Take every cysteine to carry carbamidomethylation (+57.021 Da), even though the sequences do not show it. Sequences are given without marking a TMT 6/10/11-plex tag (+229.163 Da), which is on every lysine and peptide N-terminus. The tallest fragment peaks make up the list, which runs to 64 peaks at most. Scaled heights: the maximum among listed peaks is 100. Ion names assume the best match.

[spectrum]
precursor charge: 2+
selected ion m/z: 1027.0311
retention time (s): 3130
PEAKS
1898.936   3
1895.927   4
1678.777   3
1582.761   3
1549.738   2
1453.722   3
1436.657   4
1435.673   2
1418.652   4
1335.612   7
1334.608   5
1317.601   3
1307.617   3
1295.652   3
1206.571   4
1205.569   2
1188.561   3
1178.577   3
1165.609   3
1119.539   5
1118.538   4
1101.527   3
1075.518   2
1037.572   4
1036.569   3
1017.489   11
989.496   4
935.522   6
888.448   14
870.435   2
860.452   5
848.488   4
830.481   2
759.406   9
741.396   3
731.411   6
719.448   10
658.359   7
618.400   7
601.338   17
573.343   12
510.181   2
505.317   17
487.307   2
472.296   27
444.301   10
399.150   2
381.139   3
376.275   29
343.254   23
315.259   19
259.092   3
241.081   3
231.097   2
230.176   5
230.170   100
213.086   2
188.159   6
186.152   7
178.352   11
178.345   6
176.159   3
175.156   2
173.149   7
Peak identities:
376.28 → y(1) +K
505.32 → y(2) +E
618.40 → y(3) +L
719.45 → y(4) +T
848.49 → y(5) +E
935.52 → y(6) +S
1036.57 → y(7) +T
1165.61 → y(8) +E
343.25 → b(1) +L
472.30 → b(2) +E
601.34 → b(3) +E
658.36 → b(4) +G
759.41 → b(5) +T
888.45 → b(6) +E
1017.49 → b(7) +E
1118.54 → b(8) +T
1205.57 → b(9) +S
1334.61 → b(10) +E
487.31 → y(2)-H2O
830.48 → y(5)-H2O
741.40 → b(5)-H2O
870.44 → b(6)-H2O
315.26 → a(1)
444.30 → a(2)
573.34 → a(3)
731.41 → a(5)
860.45 → a(6)
989.50 → a(7)
213.09 → TE-H2O internal
231.10 → TE internal
241.08 → EE-H2O internal
259.09 → EE internal
230.17 → whole tag
1037.57 → y(7) iso1
1119.54 → b(8) iso1
1335.61 → b(10) iso1
Interpretation: LEEGTEETSETLEK 0.99
Mods: only the fixed ones
Calculated monoisotopic mass: 2052.0516 Da
Matched intensity: 78%
Bond coverage: 13 of 13
Protein match: Golgin subfamily A member 3 (GOLGA3, Q08378)
Protein positions: 799-812
Organism: Homo sapiens
Neutral mass: 2052.048 Da
Order taken from the database: none

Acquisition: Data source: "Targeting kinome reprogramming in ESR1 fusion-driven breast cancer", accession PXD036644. Species listed for the study: Homo sapiens and Mus musculus. The sample: material: patient-derived xenograft tumor; clinical group: ER-positive breast cancer; fraction: 04. Cleaved with trypsin. Which instrument and fragmentation? LTQ Orbitrap and HCD.